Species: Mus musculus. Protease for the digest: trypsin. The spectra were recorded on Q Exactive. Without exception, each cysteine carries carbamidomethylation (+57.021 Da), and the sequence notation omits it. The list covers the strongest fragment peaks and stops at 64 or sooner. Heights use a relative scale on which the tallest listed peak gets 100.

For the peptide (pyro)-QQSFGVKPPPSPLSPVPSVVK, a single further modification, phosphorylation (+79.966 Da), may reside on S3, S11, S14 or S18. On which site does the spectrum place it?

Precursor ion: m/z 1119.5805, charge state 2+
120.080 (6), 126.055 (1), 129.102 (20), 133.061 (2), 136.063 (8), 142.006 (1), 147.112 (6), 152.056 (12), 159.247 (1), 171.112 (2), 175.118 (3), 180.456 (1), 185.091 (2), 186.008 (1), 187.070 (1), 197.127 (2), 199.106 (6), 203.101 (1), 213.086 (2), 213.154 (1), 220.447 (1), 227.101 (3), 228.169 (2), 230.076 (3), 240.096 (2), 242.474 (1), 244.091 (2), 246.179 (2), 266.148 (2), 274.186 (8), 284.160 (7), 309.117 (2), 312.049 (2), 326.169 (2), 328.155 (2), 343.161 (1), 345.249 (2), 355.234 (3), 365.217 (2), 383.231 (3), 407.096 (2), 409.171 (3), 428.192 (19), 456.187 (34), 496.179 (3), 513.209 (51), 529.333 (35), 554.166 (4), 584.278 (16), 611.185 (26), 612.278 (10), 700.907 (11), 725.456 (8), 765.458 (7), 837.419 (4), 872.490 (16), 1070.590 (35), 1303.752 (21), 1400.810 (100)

Take b5 at 611.185, y13 at 1303.752 and y14 at 1400.810: this evidence fits S3 and not S11. Agreement with b5 at 611.185, y13 at 1303.752 and y14 at 1400.810 is found for S3 but not for S14. The signal assigned to y5 at 529.333, b5 at 611.185 and y14 at 1400.810 is compatible with S3 and not with S18. It is on S3, making the peptide (pyro)-QQS(ph)FGVKPPPSPLSPVPSVVK.

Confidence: 99%
Assignments: [(120.080, "imm(F)"), (129.102, "y1-H2O"), (147.112, "y1"), (185.091, "PS internal"), (197.127, "PV internal"), (228.169, "y2-H2O"), (240.096, "b2"), (246.179, "y2"), (266.148, "SPV-H2O internal"), (284.160, "SPV internal"), (309.117, "b3-H3PO4"), (345.249, "y3"), (407.096, "b3"), (456.187, "b4-H3PO4"), (513.209, "b5-H3PO4"), (529.333, "y5"), (554.166, "b4"), (611.185, "b5"), (612.278, "b6-H3PO4"), (700.907, "y14++"), (725.456, "y7"), (837.419, "b8-H3PO4"), (1070.590, "precursor-H3PO4++"), (1303.752, "y13"), (1400.810, "y14")]